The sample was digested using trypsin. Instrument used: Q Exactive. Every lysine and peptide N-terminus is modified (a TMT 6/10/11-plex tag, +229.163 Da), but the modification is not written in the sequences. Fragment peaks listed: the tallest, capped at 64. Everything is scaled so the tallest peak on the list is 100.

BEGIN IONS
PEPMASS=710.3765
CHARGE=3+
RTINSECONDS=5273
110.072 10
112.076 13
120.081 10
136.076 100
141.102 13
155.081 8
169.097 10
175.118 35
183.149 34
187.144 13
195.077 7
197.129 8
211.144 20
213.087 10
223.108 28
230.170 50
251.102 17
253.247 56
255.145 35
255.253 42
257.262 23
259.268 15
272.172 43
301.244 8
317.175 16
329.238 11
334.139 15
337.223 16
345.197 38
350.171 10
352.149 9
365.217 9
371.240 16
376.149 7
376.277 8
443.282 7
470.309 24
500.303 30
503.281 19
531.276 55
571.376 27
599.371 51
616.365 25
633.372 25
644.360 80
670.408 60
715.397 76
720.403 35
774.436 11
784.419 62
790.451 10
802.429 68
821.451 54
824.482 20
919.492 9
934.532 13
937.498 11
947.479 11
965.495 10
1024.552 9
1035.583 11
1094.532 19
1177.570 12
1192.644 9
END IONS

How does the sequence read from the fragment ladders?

The neutral mass calculated from the precursor m/z 710.3765 and charge 3+ is 2128.108 Da.

Here is the y series, read from the C-terminus and starting from water plus a proton (19.018):
y1 175.118: +156.100 = R
y2 272.172: +97.054 = P
y3 371.240: +99.068 = V
y4 470.309: +99.069 = V
y5 633.372: +163.063 = Y
y6 720.403: +87.031 = S
y7 821.451: +101.048 = T
y8 934.532: +113.081 = L/I
y9 1035.583: +101.051 = T
From the last y ion to the intact peptide (MH+): 1093.53 = a gap (residues unknown)

b series, read from the N-terminus, starting from a proton (1.007):
b1 345.197: +344.190 = D with the terminal +229.16
b2 531.276: +186.079 = W
b3 644.360: +113.084 = L/I
b4 715.397: +71.037 = A
b5 802.429: +87.032 = S
b6 965.495: +163.066 = Y
b7 1094.532: +129.037 = E

Peptide matched to the spectrum: DWLASYETLTSYVVPR, computed mass 2128.104 Da. The mass differences alone cannot distinguish L from I.

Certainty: firm
Fragment matches: 136.076 -> Imm-Y | 175.118 -> y1 | 197.129 -> VP internal | 223.108 -> SY-CO internal | 230.170 -> cleaved tag | 251.102 -> SY internal | 255.145 -> y2-NH3 | 272.172 -> y2 | 334.139 -> TSY-H2O internal | 345.197 -> b1 | 350.171 -> SYV internal | 352.149 -> TSY internal | 371.240 -> y3 | 470.309 -> y4 | 503.281 -> a2 | 531.276 -> b2 | 616.365 -> a3 | 633.372 -> y5 | 644.360 -> b3 | 715.397 -> b4 | 720.403 -> y6 | 774.436 -> a5 | 784.419 -> b5-H2O | 802.429 -> b5 | 821.451 -> y7 | 934.532 -> y8 | 937.498 -> a6 | 947.479 -> b6-H2O | 965.495 -> b6 | 1035.583 -> y9 | 1094.532 -> b7 | 1177.570 -> b8-H2O